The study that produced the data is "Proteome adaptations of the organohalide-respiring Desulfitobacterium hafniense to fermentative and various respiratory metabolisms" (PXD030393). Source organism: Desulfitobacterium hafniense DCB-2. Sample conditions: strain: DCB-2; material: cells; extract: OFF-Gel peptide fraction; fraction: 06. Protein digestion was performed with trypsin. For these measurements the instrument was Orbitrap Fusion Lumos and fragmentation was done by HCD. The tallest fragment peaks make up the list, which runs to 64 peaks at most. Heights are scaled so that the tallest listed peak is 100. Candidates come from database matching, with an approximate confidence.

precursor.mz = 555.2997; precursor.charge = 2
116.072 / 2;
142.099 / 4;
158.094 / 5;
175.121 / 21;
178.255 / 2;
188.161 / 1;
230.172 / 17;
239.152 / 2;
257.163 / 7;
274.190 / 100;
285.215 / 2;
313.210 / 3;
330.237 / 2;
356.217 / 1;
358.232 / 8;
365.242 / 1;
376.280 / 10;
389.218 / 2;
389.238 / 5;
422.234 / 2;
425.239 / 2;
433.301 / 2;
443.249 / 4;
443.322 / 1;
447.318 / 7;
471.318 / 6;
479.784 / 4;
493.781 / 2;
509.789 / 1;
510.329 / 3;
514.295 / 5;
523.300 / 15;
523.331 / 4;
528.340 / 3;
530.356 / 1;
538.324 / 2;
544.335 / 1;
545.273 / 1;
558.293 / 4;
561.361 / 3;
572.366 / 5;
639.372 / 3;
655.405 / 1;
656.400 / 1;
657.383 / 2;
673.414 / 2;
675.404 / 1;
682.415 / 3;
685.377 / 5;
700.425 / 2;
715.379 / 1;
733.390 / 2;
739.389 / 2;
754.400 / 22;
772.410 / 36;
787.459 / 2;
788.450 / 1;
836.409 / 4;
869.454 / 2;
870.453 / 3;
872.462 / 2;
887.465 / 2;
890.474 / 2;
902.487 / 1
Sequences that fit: {"(tmt)-M(diox)NITDVR": "strong, 90%"}
Intensity explained: 41%; Bond coverage: 3 of 6; Source protein: Putative septation protein SpoVG (spoVG, B8FY54); Protein positions: 1-7; Protein's organism: Desulfitobacterium hafniense; Neutral mass: 1108.585 Da; Order taken from the database: M1-T4
Assignments:
116.072 / 2 ?;
142.099 / 4 ?;
158.094 / 5 y1-17;
175.121 / 21 y1;
178.255 / 2 ?;
188.161 / 1 ?;
230.172 / 17 cleaved tag;
239.152 / 2 ?;
257.163 / 7 y2-17;
274.190 / 100 y2;
285.215 / 2 ?;
313.210 / 3 ?;
330.237 / 2 ?;
356.217 / 1 ?;
358.232 / 8 ?;
365.242 / 1 ?;
376.280 / 10 ?;
389.218 / 2 y3;
389.238 / 5 ?;
422.234 / 2 ?;
425.239 / 2 ?;
433.301 / 2 ?;
443.249 / 4 ?;
443.322 / 1 ?;
447.318 / 7 ?;
471.318 / 6 ?;
479.784 / 4 ?;
493.781 / 2 ?;
509.789 / 1 ?;
510.329 / 3 ?;
514.295 / 5 ?;
523.300 / 15 ?;
523.331 / 4 ?;
528.340 / 3 ?;
530.356 / 1 ?;
538.324 / 2 ?;
544.335 / 1 ?;
545.273 / 1 ?;
558.293 / 4 ?;
561.361 / 3 ?;
572.366 / 5 ?;
639.372 / 3 ?;
655.405 / 1 ?;
656.400 / 1 ?;
657.383 / 2 ?;
673.414 / 2 ?;
675.404 / 1 ?;
682.415 / 3 ?;
685.377 / 5 ?;
700.425 / 2 ?;
715.379 / 1 ?;
733.390 / 2 ?;
739.389 / 2 ?;
754.400 / 22 ?;
772.410 / 36 ?;
787.459 / 2 ?;
788.450 / 1 ?;
836.409 / 4 b5;
869.454 / 2 ?;
870.453 / 3 ?;
872.462 / 2 ?;
887.465 / 2 ?;
890.474 / 2 ?;
902.487 / 1 ?